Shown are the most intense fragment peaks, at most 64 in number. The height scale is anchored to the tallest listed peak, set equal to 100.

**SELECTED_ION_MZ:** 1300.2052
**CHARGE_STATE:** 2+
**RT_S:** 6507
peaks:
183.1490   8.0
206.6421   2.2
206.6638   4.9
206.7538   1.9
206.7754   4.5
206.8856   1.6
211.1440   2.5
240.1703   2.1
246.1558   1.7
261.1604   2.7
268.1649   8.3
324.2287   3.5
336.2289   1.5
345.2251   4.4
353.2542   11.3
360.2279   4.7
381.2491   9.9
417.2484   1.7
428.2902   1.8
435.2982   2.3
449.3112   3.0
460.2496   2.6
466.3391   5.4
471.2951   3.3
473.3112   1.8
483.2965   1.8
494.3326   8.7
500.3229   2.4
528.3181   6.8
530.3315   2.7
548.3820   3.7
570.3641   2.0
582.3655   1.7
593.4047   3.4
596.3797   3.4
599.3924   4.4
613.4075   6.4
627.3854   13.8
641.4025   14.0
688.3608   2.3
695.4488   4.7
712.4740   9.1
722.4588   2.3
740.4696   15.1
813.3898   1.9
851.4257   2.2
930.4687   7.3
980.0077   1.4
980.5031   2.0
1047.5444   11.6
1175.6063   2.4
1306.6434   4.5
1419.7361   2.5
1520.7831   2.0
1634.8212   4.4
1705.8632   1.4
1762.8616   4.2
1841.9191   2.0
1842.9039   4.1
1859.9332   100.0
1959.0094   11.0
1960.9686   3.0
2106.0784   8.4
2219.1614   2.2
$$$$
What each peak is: y2+ = 246.1558, y3+ = 345.2251, y4+ = 460.2496, y6+ = 688.3608, y7+ = 851.4257, y9+ = 1047.5444, y10+ = 1175.6063, y11+ = 1306.6434, y12+ = 1419.7361, y13+ = 1520.7831, y14+ = 1634.8212, y15+ = 1705.8632, y16+ = 1762.8616, y17+ = 1859.9332, y17++ = 930.4687, y18+ = 1959.0094, y18++ = 980.0077, y19+ = 2106.0784, y20+ = 2219.1614, b3+ = 268.1649, b4+ = 381.2491, b5+ = 494.3326, b6+ = 641.4025, b7+ = 740.4696, y17-H2O+ = 1841.9191, y17-NH3+ = 1842.9039, b7-H2O+ = 722.4588, a3+ = 240.1703, a4+ = 353.2542, a5+ = 466.3391, a6+ = 613.4075, a7+ = 712.4740, internal-PI-CO = 183.1490, internal-PI = 211.1440, internal-LF = 261.1604, internal-PIL = 324.2287, internal-LFV = 360.2279, internal-PILF = 471.2951, internal-ILFV = 473.3112, internal-PILFV = 570.3641, y18++ M+1 = 980.5031
Best candidate: LGPILFVPGANTLMQPVYVEDVAR 99%
PTMs: none
Formula: C120H191N29O33S
Error: +3.0 ppm
Bonds covered: 18 of 23
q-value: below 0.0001
From protein: NAD-dependent epimerase/dehydratase (Pden_0492, A1AZB0)
Protein positions: 173-196
Measured neutral mass: 2598.396 Da
Residues whose order the peaks leave open: L1-P3, P16-V17, V19-E20, A23-R24

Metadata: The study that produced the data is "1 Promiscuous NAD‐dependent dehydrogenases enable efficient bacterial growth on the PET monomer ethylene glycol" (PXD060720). The sample was taken from Paracoccus denitrificans SD1. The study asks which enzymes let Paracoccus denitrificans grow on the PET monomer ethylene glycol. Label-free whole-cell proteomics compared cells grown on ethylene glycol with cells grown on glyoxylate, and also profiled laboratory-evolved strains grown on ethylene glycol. The protein sample was treated with trypsin for digestion. Instrument = Orbitrap Exploris 480; fragmentation = HCD.